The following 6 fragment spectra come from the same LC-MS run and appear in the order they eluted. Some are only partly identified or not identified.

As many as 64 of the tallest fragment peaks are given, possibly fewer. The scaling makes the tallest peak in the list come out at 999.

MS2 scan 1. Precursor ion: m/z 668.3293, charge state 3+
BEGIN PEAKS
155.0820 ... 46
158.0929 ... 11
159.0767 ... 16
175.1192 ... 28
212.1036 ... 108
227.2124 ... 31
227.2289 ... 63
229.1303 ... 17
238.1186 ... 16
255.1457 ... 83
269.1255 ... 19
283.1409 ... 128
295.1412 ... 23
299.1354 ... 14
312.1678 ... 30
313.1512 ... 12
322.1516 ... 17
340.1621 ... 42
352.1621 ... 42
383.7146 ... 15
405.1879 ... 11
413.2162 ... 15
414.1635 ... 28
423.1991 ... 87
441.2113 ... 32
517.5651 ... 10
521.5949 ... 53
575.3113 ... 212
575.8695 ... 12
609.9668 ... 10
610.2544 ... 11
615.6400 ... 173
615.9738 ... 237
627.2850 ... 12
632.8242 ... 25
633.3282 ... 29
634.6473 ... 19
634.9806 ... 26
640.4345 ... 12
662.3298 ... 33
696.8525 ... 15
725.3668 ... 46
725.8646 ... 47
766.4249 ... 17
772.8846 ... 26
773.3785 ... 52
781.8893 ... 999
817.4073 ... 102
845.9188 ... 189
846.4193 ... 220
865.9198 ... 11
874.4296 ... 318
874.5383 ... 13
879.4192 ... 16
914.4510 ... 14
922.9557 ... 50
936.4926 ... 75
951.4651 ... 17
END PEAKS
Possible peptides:
- TGPGGAP[+15.9949]GQDGRP[+15.9949]GPP[+15.9949]GPVGAR	0.65
Neutral mass: 2001.966 Da
Explained peaks:
| m/z | ion |
|---|---|
| 155.0820 | int. GP |
| 158.0929 | y1-NH3 |
| 159.0767 | b2 |
| 175.1192 | y1 |
| 212.1036 | int. GPG |
| 229.1303 | y2-NH3 |
| 238.1186 | b3-H2O |
| 269.1255 | int. GPGG |
| 283.1409 | int. PGGA |
| 295.1412 | b4-H2O |
| 299.1354 | int. P[+15.9949]GQ |
| 313.1512 | b4 |
| 352.1621 | b5-H2O |
| 383.7146 | y8^2+ |
| 413.2162 | a6 |
| 414.1635 | int. P[+15.9949]GQD |
| 423.1991 | b6-H2O |
| 441.2113 | b6 |
| 575.3113 | y12^2+ |
| 615.6400 | y20^3+ |
| 615.9738 | y20^3+ isotope |
| 627.2850 | int. P[+15.9949]GQDGR |
| 632.8242 | y13^2+ |
| 633.3282 | y13^2+ isotope |
| 634.6473 | y21^3+ |
| 634.9806 | y21^3+ isotope |
| 662.3298 | precursor-H2O^3+ |
| 696.8525 | y14^2+ |
| 725.3668 | y15^2+ |
| 725.8646 | y15^2+ isotope |
| 766.4249 | y8 |
| 772.8846 | y16-H2O^2+ |
| 773.3785 | y16-NH3^2+ |
| 781.8893 | y16^2+ |
| 817.4073 | y17^2+ |
| 845.9188 | y18^2+ |
| 846.4193 | y18^2+ isotope |
| 865.9198 | y19-NH3^2+ |
| 874.4296 | y19^2+ |
| 879.4192 | b20^2+ |
| 914.4510 | y20-NH3^2+ |
| 922.9557 | y20^2+ |
| 936.4926 | y10 |
| 951.4651 | y21^2+ |

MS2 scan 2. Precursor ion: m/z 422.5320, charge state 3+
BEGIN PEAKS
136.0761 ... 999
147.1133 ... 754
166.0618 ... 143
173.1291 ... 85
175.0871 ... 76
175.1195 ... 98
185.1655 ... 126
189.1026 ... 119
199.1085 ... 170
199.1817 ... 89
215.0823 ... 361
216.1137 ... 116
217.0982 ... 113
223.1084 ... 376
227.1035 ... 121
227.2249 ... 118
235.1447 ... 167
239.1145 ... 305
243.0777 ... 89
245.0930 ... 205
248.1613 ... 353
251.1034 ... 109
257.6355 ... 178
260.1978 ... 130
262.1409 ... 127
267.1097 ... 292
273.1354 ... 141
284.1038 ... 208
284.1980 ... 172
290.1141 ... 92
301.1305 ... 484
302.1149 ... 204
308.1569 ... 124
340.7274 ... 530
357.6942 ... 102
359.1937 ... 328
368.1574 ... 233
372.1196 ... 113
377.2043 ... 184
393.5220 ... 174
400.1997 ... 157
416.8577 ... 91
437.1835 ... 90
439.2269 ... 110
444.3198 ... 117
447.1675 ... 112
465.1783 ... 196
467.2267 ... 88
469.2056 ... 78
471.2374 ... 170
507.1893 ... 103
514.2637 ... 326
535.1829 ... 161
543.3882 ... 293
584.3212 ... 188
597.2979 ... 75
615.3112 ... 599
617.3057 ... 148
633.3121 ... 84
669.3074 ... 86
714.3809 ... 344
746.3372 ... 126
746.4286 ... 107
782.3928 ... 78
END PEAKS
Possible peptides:
- N[-17.0265]FGSYVTHETK	0.70
Neutral mass: 1264.574 Da
Explained peaks:
| m/z | ion |
|---|---|
| 136.0761 | imm. Y |
| 147.1133 | y1 |
| 217.0982 | a2 |
| 223.1084 | int. SY-CO |
| 239.1145 | int. TH |
| 245.0930 | b2 |
| 248.1613 | y2 |
| 251.1034 | int. SY |
| 257.6355 | y4^2+ |
| 267.1097 | int. HE |
| 284.1038 | b3-H2O |
| 302.1149 | b3 |
| 308.1569 | y5^2+ |
| 357.6942 | y6^2+ |
| 359.1937 | y3-H2O |
| 368.1574 | int. THE |
| 372.1196 | b4-NH3 |
| 377.2043 | y3 |
| 416.8577 | precursor-NH3^3+ |
| 439.2269 | y7^2+ |
| 467.2267 | int. VTHE |
| 469.2056 | int. THET |
| 514.2637 | y4 |
| 535.1829 | b5-NH3 |
| 597.2979 | y5-H2O |
| 615.3112 | y5 |
| 714.3809 | y6 |

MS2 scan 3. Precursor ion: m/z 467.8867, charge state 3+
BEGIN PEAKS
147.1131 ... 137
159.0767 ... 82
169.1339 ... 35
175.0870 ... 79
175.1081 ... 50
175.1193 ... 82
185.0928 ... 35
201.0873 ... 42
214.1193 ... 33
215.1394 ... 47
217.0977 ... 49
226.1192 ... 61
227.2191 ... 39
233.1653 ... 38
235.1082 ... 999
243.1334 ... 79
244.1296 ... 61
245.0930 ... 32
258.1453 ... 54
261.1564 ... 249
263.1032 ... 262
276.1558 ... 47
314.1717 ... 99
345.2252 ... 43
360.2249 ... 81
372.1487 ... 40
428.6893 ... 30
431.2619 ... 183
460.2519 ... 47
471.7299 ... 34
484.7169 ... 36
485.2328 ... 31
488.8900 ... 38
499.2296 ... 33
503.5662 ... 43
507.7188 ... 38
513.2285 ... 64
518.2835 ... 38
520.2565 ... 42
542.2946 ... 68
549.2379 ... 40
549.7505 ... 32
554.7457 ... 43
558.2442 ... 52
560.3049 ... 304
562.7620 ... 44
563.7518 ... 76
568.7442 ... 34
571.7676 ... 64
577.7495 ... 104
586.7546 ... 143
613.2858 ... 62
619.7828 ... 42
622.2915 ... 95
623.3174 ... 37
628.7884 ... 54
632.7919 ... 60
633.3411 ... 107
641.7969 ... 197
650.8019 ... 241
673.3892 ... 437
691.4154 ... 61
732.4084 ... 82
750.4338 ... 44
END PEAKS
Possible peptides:
- TGTAEVSSILEEK with a calcium ion in place of two protons (+37.947 Da); the site is not settled	0.90
Protein match: ATP synthase subunit alpha (atp5fa1, Q08BA1); Taxon: Danio rerio; Neutral mass: 1400.638 Da
Explained peaks:
| m/z | ion |
|---|---|
| 147.1131 | y1 |
| 159.0767 | b2 |
| 258.1453 | y2-H2O |
| 276.1558 | y2 |
| 518.2835 | y4 |
| 562.7620 | y10-H2O^2+ |
| 571.7676 | y10^2+ |
| 613.2858 | y11-H2O^2+ |
| 622.2915 | y11^2+ |
| 641.7969 | y12-H2O^2+ |
| 650.8019 | y12^2+ |

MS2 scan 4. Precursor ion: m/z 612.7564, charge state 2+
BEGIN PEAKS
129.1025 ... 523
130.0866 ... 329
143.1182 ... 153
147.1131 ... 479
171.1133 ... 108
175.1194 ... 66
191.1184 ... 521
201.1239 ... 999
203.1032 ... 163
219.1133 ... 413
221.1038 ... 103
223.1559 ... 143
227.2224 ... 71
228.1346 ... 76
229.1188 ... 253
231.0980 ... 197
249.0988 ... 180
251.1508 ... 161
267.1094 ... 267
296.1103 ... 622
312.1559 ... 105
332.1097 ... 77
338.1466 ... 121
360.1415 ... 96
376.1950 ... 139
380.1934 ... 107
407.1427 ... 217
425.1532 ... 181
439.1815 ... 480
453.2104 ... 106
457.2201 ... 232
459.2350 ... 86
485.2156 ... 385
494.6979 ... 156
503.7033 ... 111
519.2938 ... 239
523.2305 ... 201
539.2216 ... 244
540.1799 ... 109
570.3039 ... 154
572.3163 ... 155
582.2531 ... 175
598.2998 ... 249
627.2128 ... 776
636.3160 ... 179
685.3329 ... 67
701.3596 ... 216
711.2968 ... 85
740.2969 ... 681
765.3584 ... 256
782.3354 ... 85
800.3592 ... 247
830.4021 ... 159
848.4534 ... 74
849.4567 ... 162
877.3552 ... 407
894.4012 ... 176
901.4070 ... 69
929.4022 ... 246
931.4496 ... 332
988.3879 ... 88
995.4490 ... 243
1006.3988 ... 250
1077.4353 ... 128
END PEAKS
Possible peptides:
- FAEHISDEC[+45.9877]K	0.90
Protein match: Large ribosomal subunit protein uL3 (rpl3, Q6Q418); Taxon: Danio rerio; Neutral mass: 1223.498 Da
Explained peaks:
| m/z | ion |
|---|---|
| 129.1025 | y1-H2O |
| 130.0866 | y1-NH3 |
| 147.1131 | y1 |
| 191.1184 | a2 |
| 201.1239 | int. IS |
| 219.1133 | b2 |
| 223.1559 | int. HI-CO |
| 249.0988 | int. EH-H2O |
| 251.1508 | int. HI |
| 267.1094 | int. EH |
| 296.1103 | y2 |
| 332.1097 | int. SDE |
| 338.1466 | int. AEH |
| 380.1934 | int. EHI |
| 407.1427 | y3-H2O |
| 425.1532 | y3 |
| 439.1815 | y7^2+ |
| 453.2104 | int. HISD |
| 457.2201 | a4 |
| 485.2156 | b4 |
| 494.6979 | y8-H2O^2+ |
| 503.7033 | y8^2+ |
| 539.2216 | y9^2+ |
| 540.1799 | y4 |
| 570.3039 | a5 |
| 598.2998 | b5 |
| 627.2128 | y5 |
| 685.3329 | b6 |
| 740.2969 | y6 |
| 800.3592 | b7 |
| 877.3552 | y7 |
| 901.4070 | a8 |
| 929.4022 | b8 |
| 988.3879 | y8-H2O |
| 1006.3988 | y8 |
| 1077.4353 | y9 |

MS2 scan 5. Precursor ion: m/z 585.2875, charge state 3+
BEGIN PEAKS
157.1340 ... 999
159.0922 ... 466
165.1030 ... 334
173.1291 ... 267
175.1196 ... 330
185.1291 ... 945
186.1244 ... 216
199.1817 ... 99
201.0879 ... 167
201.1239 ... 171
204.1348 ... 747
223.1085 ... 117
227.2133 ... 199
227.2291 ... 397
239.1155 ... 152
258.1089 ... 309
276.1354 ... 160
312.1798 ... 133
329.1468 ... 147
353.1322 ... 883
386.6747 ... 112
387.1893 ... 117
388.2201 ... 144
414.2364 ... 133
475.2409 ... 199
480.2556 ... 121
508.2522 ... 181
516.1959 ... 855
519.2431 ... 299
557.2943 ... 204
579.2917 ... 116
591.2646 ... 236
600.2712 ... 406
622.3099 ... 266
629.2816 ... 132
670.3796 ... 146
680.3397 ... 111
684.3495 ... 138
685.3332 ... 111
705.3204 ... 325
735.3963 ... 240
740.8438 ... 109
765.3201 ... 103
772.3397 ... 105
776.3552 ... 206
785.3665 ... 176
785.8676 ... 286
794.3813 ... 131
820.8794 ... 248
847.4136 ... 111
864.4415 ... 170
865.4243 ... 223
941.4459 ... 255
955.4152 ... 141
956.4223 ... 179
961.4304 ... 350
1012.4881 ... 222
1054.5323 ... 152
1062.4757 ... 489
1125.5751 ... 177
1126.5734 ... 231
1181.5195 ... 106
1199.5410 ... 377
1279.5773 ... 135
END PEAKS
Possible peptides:
- IAAEGIHTGQFIYC[+45.9877]GK	0.90
Protein match: Large ribosomal subunit protein uL2 (rpl8, Q6P0V6); Taxon: Danio rerio; Neutral mass: 1752.841 Da
Explained peaks:
| m/z | ion |
|---|---|
| 157.1340 | a2 |
| 185.1291 | b2 |
| 186.1244 | y2-H2O |
| 201.0879 | int. AE |
| 204.1348 | y2 |
| 239.1155 | int. HT |
| 258.1089 | int. AEG |
| 276.1354 | int. QF |
| 329.1468 | int. AAEG |
| 353.1322 | y3 |
| 516.1959 | y4 |
| 591.2646 | y10-H2O^2+ |
| 600.2712 | y10^2+ |
| 629.2816 | y5 |
| 685.3332 | y12^2+ |
| 740.8438 | y13-H2O^2+ |
| 776.3552 | y6 |
| 785.3665 | y14^2+ |
| 785.8676 | y14^2+ isotope |
| 820.8794 | y15^2+ |
| 961.4304 | y8 |
| 1062.4757 | y9 |
| 1125.5751 | b11 |
| 1126.5734 | b11 isotope |
| 1181.5195 | y10-H2O |
| 1199.5410 | y10 |

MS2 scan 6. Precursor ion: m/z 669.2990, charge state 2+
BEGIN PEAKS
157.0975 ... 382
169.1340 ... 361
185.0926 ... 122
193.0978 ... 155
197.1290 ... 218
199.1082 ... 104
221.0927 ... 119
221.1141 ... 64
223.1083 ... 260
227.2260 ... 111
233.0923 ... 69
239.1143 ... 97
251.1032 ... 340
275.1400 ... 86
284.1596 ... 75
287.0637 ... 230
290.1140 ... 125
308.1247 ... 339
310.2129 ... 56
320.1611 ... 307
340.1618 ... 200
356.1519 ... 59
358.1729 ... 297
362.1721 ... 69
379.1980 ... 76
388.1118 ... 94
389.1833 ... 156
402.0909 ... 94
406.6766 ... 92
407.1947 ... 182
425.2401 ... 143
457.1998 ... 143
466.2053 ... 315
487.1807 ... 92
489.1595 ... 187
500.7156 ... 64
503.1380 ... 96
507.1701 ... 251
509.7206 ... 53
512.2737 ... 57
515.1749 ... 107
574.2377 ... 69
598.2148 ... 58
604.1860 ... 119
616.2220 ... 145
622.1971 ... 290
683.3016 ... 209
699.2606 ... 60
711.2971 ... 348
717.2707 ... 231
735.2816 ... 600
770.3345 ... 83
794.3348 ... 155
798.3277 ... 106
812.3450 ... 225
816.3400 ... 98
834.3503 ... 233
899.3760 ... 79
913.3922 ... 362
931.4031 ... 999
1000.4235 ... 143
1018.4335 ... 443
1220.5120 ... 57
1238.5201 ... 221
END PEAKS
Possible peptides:
- VGYSPVLDC[+45.9877]HTT	0.90
Protein match: Elongation factor 1-alpha (eef1a1l3, Q7ZWA1); Taxon: Danio rerio; Neutral mass: 1336.583 Da
Explained peaks:
| m/z | ion |
|---|---|
| 157.0975 | b2 |
| 169.1340 | int. PV-CO |
| 185.0926 | int. SP |
| 193.0978 | int. GY-CO |
| 197.1290 | int. PV |
| 221.0927 | int. GY |
| 221.1141 | y2 |
| 223.1083 | int. YS-CO |
| 233.0923 | int. YS-H2O |
| 239.1143 | int. HT |
| 251.1032 | int. YS |
| 284.1596 | int. SPV |
| 287.0637 | int. C[+45.9877]H |
| 290.1140 | int. GYS-H2O |
| 308.1247 | int. GYS |
| 310.2129 | int. PVL |
| 320.1611 | b3 |
| 340.1618 | y3-H2O |
| 358.1729 | y3 |
| 379.1980 | a4 |
| 388.1118 | int. C[+45.9877]HT |
| 389.1833 | b4-H2O |
| 402.0909 | int. DC[+45.9877]H |
| 407.1947 | b4 |
| 425.2401 | int. PVLD |
| 457.1998 | y8-H2O^2+ |
| 466.2053 | y8^2+ |
| 489.1595 | y4-H2O |
| 500.7156 | y9-H2O^2+ |
| 503.1380 | int. DC[+45.9877]HT |
| 507.1701 | y4 |
| 509.7206 | y9^2+ |
| 515.1749 | int. LDC[+45.9877]H |
| 574.2377 | int. PVLDC[+45.9877] |
| 604.1860 | y5-H2O |
| 622.1971 | y5 |
| 711.2971 | int. PVLDC[+45.9877]H |
| 717.2707 | y6-H2O |
| 735.2816 | y6 |
| 816.3400 | y7-H2O |
| 834.3503 | y7 |
| 913.3922 | y8-H2O |
| 931.4031 | y8 |
| 1000.4235 | y9-H2O |
| 1018.4335 | y9 |
| 1220.5120 | y11-H2O |
| 1238.5201 | y11 |

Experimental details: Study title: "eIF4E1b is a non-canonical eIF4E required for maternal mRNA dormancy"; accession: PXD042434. This sample is of Danio rerio origin. The study asks how the germline-specific cap-binding protein eIF4E1b stores and represses maternal mRNAs in zebrafish. Interaction partners were identified by anti-GFP immunoprecipitation with mass spectrometry from oocytes and embryos expressing GFP-tagged eIF4E1b or eIF4E1c, with wild-type lysates as bead controls. TMT proteomics of embryo stages and proteomics of mutant gonads were also performed. Cleavage enzyme: trypsin. These are HCD spectra.